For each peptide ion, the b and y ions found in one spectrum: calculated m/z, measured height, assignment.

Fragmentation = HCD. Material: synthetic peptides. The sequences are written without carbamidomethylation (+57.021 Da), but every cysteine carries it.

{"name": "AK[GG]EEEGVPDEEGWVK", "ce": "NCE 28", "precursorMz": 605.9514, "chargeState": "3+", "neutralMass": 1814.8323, "mz": [147.113, 246.181, 314.182, 379.669, 443.225, 480.227, 489.282, 572.267, 618.325, 701.310, 747.367, 758.332, 857.400, 862.394, 959.447], "h": [4, 2, 1, 2, 1, 100, 3, 1, 3, 3, 9, 33, 24, 12, 56], "ion": ["y1", "y2", "b2", "b6++", "b3", "y8++", "y4", "b4", "y5", "b5", "y6", "b6", "b7", "y7", "y8"]}

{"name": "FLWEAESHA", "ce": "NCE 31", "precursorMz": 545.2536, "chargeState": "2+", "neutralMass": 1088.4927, "mz": [227.114, 261.160, 314.146, 415.177, 443.188, 514.226, 643.268, 829.348, 942.432], "h": [32, 23, 28, 12, 10, 47, 37, 100, 10], "ion": ["y2", "b2", "y3", "y7++", "y4", "y5", "y6", "y7", "y8"]}

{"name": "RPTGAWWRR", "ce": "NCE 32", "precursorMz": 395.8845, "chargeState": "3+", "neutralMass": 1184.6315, "mz": [166.114, 175.119, 254.161, 259.153, 331.220, 355.209, 387.712, 412.230, 416.222, 428.217, 466.746, 483.267, 506.267, 515.273, 517.299, 669.347, 703.379, 855.426], "h": [5, 94, 7, 7, 4, 5, 12, 20, 4, 4, 20, 40, 11, 100, 7, 11, 4, 6], "ion": ["y2++", "y1", "b2", "y3++", "y2", "b3", "y5++", "b4", "y6++", "b7++", "y7++", "b5", "b8++", "y8++", "y3", "b6", "y4", "b7"]}

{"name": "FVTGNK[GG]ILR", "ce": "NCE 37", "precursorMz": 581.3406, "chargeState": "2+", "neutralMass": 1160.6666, "mz": [175.119, 247.144, 288.203, 348.192, 379.238, 401.287, 458.272, 643.425, 757.468, 814.489, 915.537, 1014.605], "h": [24, 12, 10, 2, 2, 7, 4, 8, 10, 34, 100, 8], "ion": ["y1", "b2", "y2", "b3", "y5++", "y3", "y7++", "y4", "y5", "y6", "y7", "y8"]}

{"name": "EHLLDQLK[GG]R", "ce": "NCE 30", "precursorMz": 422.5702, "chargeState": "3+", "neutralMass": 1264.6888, "mz": [175.119, 265.674, 267.109, 304.656, 380.193, 417.257, 493.277, 530.341, 608.304, 658.399, 736.362, 773.426, 849.446], "h": [57, 5, 98, 5, 82, 100, 20, 59, 50, 13, 24, 15, 4], "ion": ["y1", "y3++", "b2", "b5++", "b3", "y2", "b4", "y3", "b5", "y4", "b6", "y5", "b7"]}